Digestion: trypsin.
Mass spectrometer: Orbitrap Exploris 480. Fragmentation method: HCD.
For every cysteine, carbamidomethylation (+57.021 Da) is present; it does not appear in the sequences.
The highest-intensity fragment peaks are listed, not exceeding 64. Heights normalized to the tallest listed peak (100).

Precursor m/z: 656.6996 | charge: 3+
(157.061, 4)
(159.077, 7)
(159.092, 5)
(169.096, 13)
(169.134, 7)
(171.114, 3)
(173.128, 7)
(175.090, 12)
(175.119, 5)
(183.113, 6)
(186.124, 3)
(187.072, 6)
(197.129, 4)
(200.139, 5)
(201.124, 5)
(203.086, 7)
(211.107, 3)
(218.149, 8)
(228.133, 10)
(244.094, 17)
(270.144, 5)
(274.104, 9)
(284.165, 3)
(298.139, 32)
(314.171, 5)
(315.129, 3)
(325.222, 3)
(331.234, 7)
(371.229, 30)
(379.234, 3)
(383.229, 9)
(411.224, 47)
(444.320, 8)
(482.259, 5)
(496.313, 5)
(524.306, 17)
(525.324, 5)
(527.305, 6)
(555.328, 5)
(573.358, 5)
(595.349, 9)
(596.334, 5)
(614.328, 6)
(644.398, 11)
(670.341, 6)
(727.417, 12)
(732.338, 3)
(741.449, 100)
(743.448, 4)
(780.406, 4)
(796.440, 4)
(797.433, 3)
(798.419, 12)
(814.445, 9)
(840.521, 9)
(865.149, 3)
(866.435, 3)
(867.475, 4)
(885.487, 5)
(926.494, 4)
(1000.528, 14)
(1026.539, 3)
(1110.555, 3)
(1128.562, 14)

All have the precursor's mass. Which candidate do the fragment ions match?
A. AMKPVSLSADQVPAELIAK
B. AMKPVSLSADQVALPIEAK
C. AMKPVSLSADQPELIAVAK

A
How many b and y ions does each candidate match? 16 for A, 12 for B and 10 for C.

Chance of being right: 0.99
What each peak is: internal SA 159.08, internal PA 169.10, internal PV-CO 169.13, a2 175.09, internal AD 187.07, internal PV 197.13, y2-H2O 200.14, y2-NH3 201.12, b2 203.09, y2 218.15, internal QV 228.13, internal DQ 244.09, internal SAD 274.10, internal PAE 298.14, internal AEL 314.17, internal ADQ 315.13, internal KPV 325.22, y3 331.23, y7^2+ 371.23, internal PAEL 411.22, y4 444.32, internal PAELI 524.31, b5 527.31, y5 573.36, internal PAELIA 595.35, b6-H2O 596.33, b6 614.33, y6 644.40, b7 727.42, y7 741.45, b8-H2O 796.44, b8-NH3 797.43, b8 814.45, y8 840.52, b9-H2O 867.48, b9 885.49, b10 1000.53, b11-H2O 1110.56, b11 1128.56